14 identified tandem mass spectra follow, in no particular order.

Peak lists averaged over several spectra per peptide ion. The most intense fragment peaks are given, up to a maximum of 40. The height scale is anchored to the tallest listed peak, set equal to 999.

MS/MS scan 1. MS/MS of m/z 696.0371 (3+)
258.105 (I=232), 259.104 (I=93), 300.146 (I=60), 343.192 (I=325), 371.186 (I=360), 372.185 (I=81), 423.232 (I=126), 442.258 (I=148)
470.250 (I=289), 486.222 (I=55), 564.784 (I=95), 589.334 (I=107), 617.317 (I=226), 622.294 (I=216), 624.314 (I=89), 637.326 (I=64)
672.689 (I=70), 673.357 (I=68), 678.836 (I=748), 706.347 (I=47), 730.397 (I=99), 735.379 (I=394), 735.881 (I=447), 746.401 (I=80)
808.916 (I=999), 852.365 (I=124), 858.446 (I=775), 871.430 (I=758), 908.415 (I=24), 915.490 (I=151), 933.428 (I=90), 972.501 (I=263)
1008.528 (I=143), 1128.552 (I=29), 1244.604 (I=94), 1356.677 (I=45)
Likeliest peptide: AADIVFILDEKPHDVFTR
Confidence in the match: 99%
Intensity explained: 87%
Marked peaks: 808.916 = y13^2; 858.446 = y14^2; 871.430 = y7; 678.836 = y11^2; 735.881 = y12^2 iso1; 735.379 = y12^2; 371.186 = b4; 343.192 = a4; 470.250 = b5; 972.501 = y16^2; 258.105 = b3; 617.317 = b6; 622.294 = y10^2; 442.258 = a5; 423.232 = y3; 589.334 = a6; 730.397 = b7; 564.784 = y9^2; 259.104 = b3 iso1; 372.185 = b4 iso1; 637.326 = y5; 300.146 = internal ADI; 1356.677 = y11; 1128.552 = y9

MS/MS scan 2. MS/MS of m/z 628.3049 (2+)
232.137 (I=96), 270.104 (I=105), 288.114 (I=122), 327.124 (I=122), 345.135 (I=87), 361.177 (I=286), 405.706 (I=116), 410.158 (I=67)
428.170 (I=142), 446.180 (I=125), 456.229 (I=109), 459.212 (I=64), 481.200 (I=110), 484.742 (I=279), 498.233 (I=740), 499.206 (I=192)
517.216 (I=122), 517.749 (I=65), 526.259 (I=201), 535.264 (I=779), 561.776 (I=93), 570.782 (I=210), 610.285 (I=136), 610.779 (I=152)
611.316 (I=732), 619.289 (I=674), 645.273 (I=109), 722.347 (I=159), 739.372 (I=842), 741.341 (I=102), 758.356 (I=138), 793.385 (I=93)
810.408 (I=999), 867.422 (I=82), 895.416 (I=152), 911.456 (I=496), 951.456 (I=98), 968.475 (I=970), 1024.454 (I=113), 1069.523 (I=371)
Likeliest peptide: DATGTAQLHEGR
Confidence in the match: 99%
Intensity explained: 93%
Marked peaks: 810.408 = y7; 968.475 = y9; 739.372 = y6; 535.264 = y10^2; 498.233 = y4; 611.316 = y5; 619.289 = parent-H2O^2; 911.456 = y8; 1069.523 = y10; 361.177 = y3; 484.742 = y9^2; 570.782 = y11^2; 526.259 = y10-H2O^2; 499.206 = b6-H2O; 722.347 = y6-NH3; 895.416 = b9; 428.170 = b5-H2O; 758.356 = b8; 446.180 = b5; 517.216 = b6; 288.114 = b3; 327.124 = b4-H2O; 405.706 = y7^2; 1024.454 = b10; 456.229 = y8^2; 645.273 = b7; 270.104 = b3-H2O; 951.456 = y9-NH3; 232.137 = y2; 793.385 = y7-NH3; 561.776 = y11-H2O^2; 345.135 = b4; 867.422 = a9

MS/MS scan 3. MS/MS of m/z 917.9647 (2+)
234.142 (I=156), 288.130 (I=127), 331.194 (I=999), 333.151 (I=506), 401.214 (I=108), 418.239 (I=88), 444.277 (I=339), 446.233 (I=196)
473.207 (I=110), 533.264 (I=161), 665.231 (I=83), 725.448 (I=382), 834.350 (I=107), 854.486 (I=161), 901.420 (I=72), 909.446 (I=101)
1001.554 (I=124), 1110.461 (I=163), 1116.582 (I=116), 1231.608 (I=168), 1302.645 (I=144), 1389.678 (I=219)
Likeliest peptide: ANFLSADDFEPALIPSK
Confidence in the match: 99%
Intensity explained: 89%
Marked peaks: 331.194 = y3; 333.151 = b3; 725.448 = y7; 444.277 = y4; 1389.678 = y13; 446.233 = b4; 1231.608 = y11; 1110.461 = b10; 854.486 = y8; 533.264 = b5; 234.142 = y2; 1302.645 = y12; 1001.554 = y9; 1116.582 = y10; 834.350 = b8; 909.446 = parent-NH3^2; 418.239 = a4

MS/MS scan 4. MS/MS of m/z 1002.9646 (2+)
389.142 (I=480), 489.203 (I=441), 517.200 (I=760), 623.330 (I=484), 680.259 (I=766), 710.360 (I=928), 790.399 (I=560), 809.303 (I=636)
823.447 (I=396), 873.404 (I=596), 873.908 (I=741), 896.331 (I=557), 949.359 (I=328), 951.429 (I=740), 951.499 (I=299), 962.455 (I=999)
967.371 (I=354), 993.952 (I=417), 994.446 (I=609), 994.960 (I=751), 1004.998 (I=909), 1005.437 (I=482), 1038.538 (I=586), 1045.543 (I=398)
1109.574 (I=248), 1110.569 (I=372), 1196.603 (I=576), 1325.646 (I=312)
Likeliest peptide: C[Carbamidomethyl]VEGAYESASQISDFLTK
Confidence in the match: 99%
Intensity explained: 72%
Marked peaks: 710.360 = y6; 680.259 = b6; 517.200 = b5; 994.960 = parent-NH3^2 iso1; 873.908 = y16^2 iso1; 809.303 = b7; 994.446 = parent-NH3^2; 873.404 = y16^2; 1038.538 = y9; 1196.603 = y11; 896.331 = b8; 623.330 = y5; 389.142 = b3; 489.203 = a5; 993.952 = parent-H2O^2; 823.447 = y7; 967.371 = b9; 949.359 = b9-H2O; 1325.646 = y12; 951.499 = y8; 1109.574 = y10

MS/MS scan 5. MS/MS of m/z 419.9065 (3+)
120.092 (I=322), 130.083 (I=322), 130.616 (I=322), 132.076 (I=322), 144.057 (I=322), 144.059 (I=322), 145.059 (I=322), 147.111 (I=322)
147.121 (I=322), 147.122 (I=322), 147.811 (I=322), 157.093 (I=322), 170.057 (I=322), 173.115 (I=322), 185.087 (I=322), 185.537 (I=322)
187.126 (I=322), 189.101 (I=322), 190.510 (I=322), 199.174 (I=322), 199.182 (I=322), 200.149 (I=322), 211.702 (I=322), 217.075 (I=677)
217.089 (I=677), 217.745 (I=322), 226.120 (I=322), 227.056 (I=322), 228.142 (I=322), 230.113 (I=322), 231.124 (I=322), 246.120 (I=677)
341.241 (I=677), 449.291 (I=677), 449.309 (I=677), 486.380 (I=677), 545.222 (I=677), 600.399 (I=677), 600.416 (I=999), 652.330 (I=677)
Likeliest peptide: DTSGPSLNILIK
Confidence in the match: 99%
Intensity explained: 25%
Marked peaks: 600.416 = y5; 217.075 = b2; 449.291 = y8^2; 486.380 = y4; 545.222 = b6; 130.083 = y1-NH3; 147.111 = y1

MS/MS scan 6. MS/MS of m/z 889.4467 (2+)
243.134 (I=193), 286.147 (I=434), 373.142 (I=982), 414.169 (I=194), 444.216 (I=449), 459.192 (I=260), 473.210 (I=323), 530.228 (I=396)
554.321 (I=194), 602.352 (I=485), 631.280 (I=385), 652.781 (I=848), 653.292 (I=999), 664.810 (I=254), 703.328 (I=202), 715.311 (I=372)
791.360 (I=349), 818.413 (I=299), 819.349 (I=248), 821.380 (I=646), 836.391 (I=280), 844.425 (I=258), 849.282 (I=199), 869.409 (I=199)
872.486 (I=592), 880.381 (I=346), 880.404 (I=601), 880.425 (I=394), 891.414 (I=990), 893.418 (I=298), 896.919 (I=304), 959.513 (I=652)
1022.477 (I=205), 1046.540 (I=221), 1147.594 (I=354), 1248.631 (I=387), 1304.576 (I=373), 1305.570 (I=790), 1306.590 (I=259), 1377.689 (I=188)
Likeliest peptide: AAQMGATTSSGNVNSLLR
Confidence in the match: 90%
Intensity explained: 34%
Marked peaks: 959.513 = y9; 872.486 = y8; 602.352 = y5; 530.228 = b6; 880.425 = parent-H2O^2; 1248.631 = y12; 631.280 = b7; 715.311 = b8-NH3; 1147.594 = y11; 791.360 = a9; 818.413 = y16^2; 459.192 = b5; 819.349 = b9; 1046.540 = y10; 243.134 = a3

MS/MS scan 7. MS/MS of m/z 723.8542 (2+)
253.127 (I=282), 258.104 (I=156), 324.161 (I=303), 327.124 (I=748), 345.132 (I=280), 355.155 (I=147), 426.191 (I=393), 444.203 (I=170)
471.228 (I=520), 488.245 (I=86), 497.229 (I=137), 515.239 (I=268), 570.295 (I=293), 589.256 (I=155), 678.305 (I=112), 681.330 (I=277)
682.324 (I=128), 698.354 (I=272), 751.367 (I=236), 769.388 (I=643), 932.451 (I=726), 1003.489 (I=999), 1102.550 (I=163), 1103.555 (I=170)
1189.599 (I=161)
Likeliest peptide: DAASVAYAQVFAPH
Confidence in the match: 99%
Intensity explained: 92%
Marked peaks: 1003.489 = y9; 327.124 = b4-H2O; 932.451 = y8; 769.388 = y7; 471.228 = y4; 426.191 = b5-H2O; 324.161 = y3; 570.295 = y5; 253.127 = y2; 345.132 = b4; 681.330 = y6-NH3; 698.354 = y6; 515.239 = b6; 1103.555 = y10 iso1; 444.203 = b5; 1102.550 = y10; 1189.599 = y11; 258.104 = b3; 497.229 = b6-H2O; 682.324 = y6-NH3 iso1; 678.305 = b7

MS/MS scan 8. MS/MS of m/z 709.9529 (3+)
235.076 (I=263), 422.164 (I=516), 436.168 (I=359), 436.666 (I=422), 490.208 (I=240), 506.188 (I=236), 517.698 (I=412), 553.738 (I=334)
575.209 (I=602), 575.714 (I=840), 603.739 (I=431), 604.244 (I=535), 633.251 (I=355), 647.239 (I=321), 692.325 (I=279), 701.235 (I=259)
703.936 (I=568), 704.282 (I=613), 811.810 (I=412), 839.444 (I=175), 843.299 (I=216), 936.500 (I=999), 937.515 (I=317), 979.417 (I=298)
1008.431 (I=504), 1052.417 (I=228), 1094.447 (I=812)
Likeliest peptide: C[Carbamidomethyl]AHHNNHYDGSMNFMHR
Confidence in the match: 90%
Intensity explained: 60%; Species: Zea mays
Marked peaks: 575.714 = b9^2 iso1; 1094.447 = y9; 704.282 = parent-NH3^3; 575.209 = b9^2; 703.936 = parent-H2O^3; 604.244 = b10^2 iso1; 603.739 = b10^2; 811.810 = y13^2; 517.698 = b8^2; 436.168 = b7^2; 647.239 = b11^2; 979.417 = y8; 490.208 = y8^2; 506.188 = b4; 843.299 = b14^2

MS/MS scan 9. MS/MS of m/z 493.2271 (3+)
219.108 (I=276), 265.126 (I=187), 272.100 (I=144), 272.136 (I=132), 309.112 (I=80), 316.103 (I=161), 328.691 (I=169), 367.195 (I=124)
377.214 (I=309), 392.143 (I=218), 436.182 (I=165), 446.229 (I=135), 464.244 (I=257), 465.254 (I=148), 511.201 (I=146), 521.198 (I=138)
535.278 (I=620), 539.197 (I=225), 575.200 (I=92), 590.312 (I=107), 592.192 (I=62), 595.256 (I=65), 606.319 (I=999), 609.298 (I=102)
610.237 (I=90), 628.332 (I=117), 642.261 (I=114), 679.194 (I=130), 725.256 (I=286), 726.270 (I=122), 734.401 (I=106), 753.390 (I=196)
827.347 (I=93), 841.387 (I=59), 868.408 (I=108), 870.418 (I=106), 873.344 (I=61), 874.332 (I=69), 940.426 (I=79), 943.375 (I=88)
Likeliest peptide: DEFFADFAASMVK
Confidence in the match: 99%
Intensity explained: 61%
Marked peaks: 606.319 = y6; 535.278 = y5; 377.214 = y3; 725.256 = b6; 219.108 = internal FA; 464.244 = y4; 539.197 = b4; 392.143 = b3; 753.390 = y7; 465.254 = y4 iso1; 521.198 = b4-H2O; 446.229 = y4-H2O; 726.270 = b6 iso1; 868.408 = y8; 610.237 = b5; 943.375 = b8

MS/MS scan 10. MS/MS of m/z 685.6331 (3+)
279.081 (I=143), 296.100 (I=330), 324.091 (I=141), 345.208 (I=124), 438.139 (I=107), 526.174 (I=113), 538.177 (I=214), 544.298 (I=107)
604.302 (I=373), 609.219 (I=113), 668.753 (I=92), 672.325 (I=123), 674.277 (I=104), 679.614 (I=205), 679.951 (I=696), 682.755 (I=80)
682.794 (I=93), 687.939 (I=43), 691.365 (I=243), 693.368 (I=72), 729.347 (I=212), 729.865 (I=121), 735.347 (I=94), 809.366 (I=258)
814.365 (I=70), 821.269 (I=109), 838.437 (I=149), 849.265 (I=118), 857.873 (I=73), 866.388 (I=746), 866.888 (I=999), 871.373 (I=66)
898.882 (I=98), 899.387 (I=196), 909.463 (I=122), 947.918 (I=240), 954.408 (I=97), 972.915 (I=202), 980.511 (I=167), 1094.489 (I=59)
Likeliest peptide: C[Carbamidomethyl]YNC[Carbamidomethyl]NHPEAAFFQAPTK
Confidence in the match: 99%
Intensity explained: 75%
Marked peaks: 866.888 = y15^2 iso1; 866.388 = y15^2; 679.951 = parent-NH3^3; 296.100 = a2; 809.366 = y14^2; 691.365 = y6; 947.918 = y16^2; 538.177 = b8^2; 729.347 = y13^2; 679.614 = parent-H2O^3; 980.511 = y9; 838.437 = y7; 324.091 = b2; 345.208 = y3; 672.325 = y12^2; 909.463 = y8; 849.265 = b6; 526.174 = internal NC[Carbamidomethyl]NH; 609.219 = b10^2; 821.269 = a6; 544.298 = y5; 438.139 = b3; 682.755 = b11^2; 857.873 = y15-NH3^2

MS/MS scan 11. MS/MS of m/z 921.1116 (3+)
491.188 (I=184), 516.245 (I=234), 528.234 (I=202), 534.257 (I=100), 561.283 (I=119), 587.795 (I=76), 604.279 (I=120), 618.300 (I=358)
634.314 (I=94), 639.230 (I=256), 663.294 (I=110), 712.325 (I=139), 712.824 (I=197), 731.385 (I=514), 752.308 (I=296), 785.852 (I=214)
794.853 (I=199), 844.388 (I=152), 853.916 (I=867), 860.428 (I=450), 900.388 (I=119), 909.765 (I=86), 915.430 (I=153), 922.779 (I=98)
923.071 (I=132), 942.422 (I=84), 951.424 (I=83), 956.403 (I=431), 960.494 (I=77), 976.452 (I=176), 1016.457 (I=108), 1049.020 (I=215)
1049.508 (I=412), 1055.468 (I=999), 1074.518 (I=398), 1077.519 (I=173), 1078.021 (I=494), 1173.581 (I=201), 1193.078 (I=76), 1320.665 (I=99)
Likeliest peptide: DAHDEAIFGVPTTSFVDVEIGGDELK
Confidence in the match: 90%
Intensity explained: 69%
Marked peaks: 1055.468 = b10; 853.916 = y16^2; 731.385 = y7; 860.428 = y8; 956.403 = b9; 1074.518 = y10; 618.300 = y6; 752.308 = b7; 639.230 = b6; 785.852 = b15-H2O^2; 528.234 = b10^2; 1173.581 = y11; 794.853 = b15^2; 712.824 = b14-H2O^2 iso1; 915.430 = parent-NH3^3; 844.388 = b16^2; 712.325 = b14-H2O^2; 561.283 = y5; 534.257 = internal PTTSF; 1320.665 = y12; 942.422 = b18-H2O^2; 951.424 = b18^2

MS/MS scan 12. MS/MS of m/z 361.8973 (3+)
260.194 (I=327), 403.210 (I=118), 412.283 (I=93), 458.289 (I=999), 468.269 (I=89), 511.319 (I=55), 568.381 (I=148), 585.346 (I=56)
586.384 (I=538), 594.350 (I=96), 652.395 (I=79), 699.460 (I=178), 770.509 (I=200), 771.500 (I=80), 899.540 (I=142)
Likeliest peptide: ALEALKPTLK
Confidence in the match: 99%
Intensity explained: 82%
Marked peaks: 458.289 = y4; 586.384 = y5; 260.194 = y2; 770.509 = y7; 699.460 = y6; 568.381 = y5-H2O; 899.540 = y8; 771.500 = y7 iso1

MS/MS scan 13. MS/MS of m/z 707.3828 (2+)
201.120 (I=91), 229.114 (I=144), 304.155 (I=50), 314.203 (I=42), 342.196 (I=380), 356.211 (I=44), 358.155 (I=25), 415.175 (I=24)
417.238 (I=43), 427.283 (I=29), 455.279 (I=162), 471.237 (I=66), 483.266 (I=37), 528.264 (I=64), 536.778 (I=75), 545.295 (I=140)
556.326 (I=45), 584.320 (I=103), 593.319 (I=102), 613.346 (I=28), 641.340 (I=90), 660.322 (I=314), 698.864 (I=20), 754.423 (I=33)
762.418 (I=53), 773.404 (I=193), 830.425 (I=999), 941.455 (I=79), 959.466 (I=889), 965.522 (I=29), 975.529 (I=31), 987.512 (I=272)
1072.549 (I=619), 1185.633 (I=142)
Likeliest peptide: DIILEGLDQIER
Confidence in the match: 99%
Intensity explained: 92%
Marked peaks: 830.425 = y7; 959.466 = y8; 1072.549 = y9; 342.196 = b3; 660.322 = y5; 773.404 = y6; 455.279 = b4; 229.114 = b2; 1185.633 = y10; 545.295 = y4; 584.320 = b5; 593.319 = y10^2; 201.120 = a2; 641.340 = b6; 941.455 = y8-H2O; 536.778 = y9^2; 471.237 = y8-H2O^2; 528.264 = y4-NH3; 304.155 = y2; 556.326 = a5; 356.211 = internal ILE; 417.238 = y3; 314.203 = a3; 754.423 = b7; 427.283 = a4; 613.346 = a6; 415.175 = internal EGLD; 698.864 = parent-NH3^2

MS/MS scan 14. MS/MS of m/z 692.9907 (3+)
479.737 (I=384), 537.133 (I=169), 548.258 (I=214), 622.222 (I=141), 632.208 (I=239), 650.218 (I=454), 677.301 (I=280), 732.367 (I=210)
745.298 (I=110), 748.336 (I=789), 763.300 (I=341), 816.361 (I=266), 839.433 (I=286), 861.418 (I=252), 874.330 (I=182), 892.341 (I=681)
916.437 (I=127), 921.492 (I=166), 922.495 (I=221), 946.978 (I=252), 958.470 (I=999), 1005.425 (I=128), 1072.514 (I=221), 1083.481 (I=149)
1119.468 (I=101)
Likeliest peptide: C[Carbamidomethyl]DC[Carbamidomethyl]TLLEINPLAETADNK
Confidence in the match: 99%
Intensity explained: 76%
Marked peaks: 958.470 = y9; 748.336 = y7; 892.341 = b7; 650.218 = b5; 479.737 = y9^2; 763.300 = b6; 677.301 = y6; 861.418 = y8; 632.208 = b5-H2O; 1072.514 = y10; 548.258 = y5; 874.330 = b7-H2O; 537.133 = b4; 622.222 = a5; 1005.425 = b8; 1119.468 = b9

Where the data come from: Organism(s): Zea mays. The experiment used CID for fragmentation.